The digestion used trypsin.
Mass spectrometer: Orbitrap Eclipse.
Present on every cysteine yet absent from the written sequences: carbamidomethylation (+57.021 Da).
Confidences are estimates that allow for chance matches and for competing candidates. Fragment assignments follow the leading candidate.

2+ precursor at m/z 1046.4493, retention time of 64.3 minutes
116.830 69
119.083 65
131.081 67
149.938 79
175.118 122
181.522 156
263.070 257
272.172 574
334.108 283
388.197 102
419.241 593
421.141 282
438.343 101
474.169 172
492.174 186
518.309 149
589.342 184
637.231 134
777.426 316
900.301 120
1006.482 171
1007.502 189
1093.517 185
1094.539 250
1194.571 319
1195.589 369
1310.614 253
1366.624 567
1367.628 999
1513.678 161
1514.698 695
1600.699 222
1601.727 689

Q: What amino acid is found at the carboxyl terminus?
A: R, that is, arginine.

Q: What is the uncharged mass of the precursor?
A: (m/z − 1.00728) × 2 = 2090.884 Da.

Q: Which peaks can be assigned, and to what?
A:
- 175.118: y1
- 272.172: y2
- 419.241: y3
- 518.309: y4
- 589.342: y5
- 777.426: y7
- 1006.482: y9
- 1093.517: y10
- 1194.571: y11
- 1366.624: y13
- 1513.678: y14
- 1600.699: y15
- 421.141: b4
- 492.174: b5
- 474.169: b5-H2O
- 131.081: a2
- 263.070: M[+15.9949]D internal
- 334.108: AM[+15.9949]D internal

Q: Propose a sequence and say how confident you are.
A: SAM[+15.9949]DASFGDTSNDSTAVFPR (almost certain, 99%)